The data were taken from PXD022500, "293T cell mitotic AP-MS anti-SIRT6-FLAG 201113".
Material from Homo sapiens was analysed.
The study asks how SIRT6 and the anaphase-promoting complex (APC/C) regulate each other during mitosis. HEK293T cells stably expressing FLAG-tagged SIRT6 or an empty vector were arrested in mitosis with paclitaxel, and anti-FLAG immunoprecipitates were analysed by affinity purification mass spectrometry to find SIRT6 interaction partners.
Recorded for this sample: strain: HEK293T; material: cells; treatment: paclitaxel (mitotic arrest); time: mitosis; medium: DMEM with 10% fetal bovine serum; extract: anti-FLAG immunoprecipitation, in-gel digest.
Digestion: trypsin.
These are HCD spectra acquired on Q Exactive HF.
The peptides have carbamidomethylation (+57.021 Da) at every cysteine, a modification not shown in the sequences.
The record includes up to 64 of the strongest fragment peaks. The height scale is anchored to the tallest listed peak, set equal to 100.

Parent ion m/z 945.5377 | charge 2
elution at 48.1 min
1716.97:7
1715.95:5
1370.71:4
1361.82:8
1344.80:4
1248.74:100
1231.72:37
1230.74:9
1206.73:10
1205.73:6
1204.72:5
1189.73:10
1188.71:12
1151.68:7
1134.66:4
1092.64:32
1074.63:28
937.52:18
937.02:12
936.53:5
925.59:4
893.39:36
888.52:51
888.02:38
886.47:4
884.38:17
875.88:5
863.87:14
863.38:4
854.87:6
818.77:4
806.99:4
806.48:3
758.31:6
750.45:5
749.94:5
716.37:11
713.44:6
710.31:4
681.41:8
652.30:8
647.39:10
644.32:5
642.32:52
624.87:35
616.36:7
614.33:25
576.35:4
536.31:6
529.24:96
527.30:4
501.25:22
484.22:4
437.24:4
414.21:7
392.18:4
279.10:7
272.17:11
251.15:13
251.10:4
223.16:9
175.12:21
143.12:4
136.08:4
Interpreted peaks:
ion	m/z
y1 +R	175.12
y6	713.44
y8 +IV	925.59
y10 +PE	1151.68
y10++	576.35
y11 +P	1248.74
y11++	624.87
y12 +L	1361.82
y12++	681.41
y13++ +H	749.94
y14++ +L	806.48
y15++ +Y	888.02
b2 +DY	279.10
b3 +L	392.18
b4 +H	529.24
b5 +L	642.32
b15	1715.95
y10-NH3	1134.66
y11-H2O	1230.74
y11-NH3	1231.72
y11-NH3++	616.36
y12-NH3	1344.80
a2	251.10
a4	501.25
a5	614.33
p-H2O++	936.53
p-NH3++	937.02
internal LH-CO	223.16
internal LH	251.15
internal YLH	414.21
internal LPPE	437.24
internal YLHL	527.30
internal PPEIV	536.31
Imm-Y	136.08
y13++ 13C	750.45
y14++ 13C	806.99
y15++ 13C	888.52
p-NH3++ 13C	937.52
Rank 1: DYLHLPPEIVPATLRR
Match probability: 99%
Modified residues: none; Monoisotopic mass: 1889.0523 Da; Error: +4.5 ppm; Cleavages seen: 9 of 15; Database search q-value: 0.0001; Source protein: Small ribosomal subunit protein eS10 (RPS10, P46783); Location: 81-96; Protein's organism: Homo sapiens; Precursor neutral mass: 1889.061 Da; Order not shown by the fragments: P7-E8, I9-V10, P11-R15